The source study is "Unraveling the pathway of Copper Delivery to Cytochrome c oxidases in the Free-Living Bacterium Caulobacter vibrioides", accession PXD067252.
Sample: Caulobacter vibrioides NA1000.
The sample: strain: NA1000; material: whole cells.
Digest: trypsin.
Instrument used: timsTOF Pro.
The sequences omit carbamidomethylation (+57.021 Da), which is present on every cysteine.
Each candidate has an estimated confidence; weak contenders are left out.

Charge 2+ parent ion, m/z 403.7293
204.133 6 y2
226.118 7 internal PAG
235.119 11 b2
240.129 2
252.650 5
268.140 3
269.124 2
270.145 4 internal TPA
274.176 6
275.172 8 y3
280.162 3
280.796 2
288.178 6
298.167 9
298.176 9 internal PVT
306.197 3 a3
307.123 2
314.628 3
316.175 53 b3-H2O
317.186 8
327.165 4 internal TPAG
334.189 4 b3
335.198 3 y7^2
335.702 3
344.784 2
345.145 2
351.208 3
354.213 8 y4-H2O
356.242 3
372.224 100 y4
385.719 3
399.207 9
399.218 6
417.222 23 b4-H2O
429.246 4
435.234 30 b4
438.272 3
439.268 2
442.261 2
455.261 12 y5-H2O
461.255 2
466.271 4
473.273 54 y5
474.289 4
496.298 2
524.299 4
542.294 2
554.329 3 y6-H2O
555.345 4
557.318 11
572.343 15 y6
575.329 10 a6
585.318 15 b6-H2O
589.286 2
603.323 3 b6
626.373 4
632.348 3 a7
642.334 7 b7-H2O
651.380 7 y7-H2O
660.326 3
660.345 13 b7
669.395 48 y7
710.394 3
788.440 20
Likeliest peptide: HPVTPAGK
Assignment confidence: very high
Modified residues: none
Formula: C36H59N11O10
Precursor mass error: -0.7 ppm
Matched intensity: 74%
Protein: Large ribosomal subunit protein uL2 (rplB, B8H4D7)
Position in protein: 244-251
Neutral mass: 805.444 Da
Residues whose order the peaks leave open: none